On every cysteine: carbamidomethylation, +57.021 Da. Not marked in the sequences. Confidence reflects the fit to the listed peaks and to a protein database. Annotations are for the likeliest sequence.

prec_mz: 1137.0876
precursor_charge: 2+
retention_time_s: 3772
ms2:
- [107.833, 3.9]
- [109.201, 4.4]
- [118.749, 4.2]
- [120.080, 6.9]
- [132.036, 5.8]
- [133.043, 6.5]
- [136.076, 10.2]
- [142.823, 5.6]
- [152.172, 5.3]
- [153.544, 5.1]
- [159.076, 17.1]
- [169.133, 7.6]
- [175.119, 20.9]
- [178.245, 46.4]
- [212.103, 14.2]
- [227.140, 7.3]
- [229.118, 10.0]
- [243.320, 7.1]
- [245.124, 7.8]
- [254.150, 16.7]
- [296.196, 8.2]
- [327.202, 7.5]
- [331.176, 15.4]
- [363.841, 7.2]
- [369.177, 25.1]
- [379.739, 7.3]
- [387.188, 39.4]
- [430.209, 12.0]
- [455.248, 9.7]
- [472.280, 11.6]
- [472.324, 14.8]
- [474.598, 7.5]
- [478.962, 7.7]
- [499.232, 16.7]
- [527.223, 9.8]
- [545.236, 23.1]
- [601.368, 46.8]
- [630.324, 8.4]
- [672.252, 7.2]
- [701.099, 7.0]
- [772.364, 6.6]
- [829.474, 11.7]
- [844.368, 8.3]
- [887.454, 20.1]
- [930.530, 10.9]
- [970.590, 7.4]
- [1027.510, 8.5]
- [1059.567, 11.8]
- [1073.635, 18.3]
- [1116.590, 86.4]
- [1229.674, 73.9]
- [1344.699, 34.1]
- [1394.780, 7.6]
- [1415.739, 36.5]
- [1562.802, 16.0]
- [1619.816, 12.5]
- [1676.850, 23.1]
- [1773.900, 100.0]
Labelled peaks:
175.119,y1
472.324,y4
601.368,y5
829.474,y7
930.530,y8
1059.567,y9
1116.590,y10
1229.674,y11
1344.699,y12
1415.739,y13
1562.802,y14
1619.816,y15
1676.850,y16
1773.900,y17
887.454,y17++
159.076,b2
387.188,b4
254.150,b3-H2O
369.177,b4-H2O
212.103,internal-PGG
229.118,internal-LD
430.209,internal-PGGFA
545.236,internal-PGGFAD
120.080,imm F
Proposed peptide: GTLDLPGGFADIGETIDEALIR - 50%; GTLDLPGGFADIGETIDEALLR - 50%

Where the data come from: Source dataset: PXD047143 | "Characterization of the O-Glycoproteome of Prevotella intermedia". organism=Prevotella intermedia ATCC 25611 = DSM 20706. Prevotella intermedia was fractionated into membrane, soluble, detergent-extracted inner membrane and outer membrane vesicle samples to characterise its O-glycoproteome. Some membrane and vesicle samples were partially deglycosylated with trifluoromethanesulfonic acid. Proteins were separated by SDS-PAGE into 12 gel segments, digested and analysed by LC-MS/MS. The proteins were cleaved with trypsin. The instrument used was Orbitrap Fusion Lumos.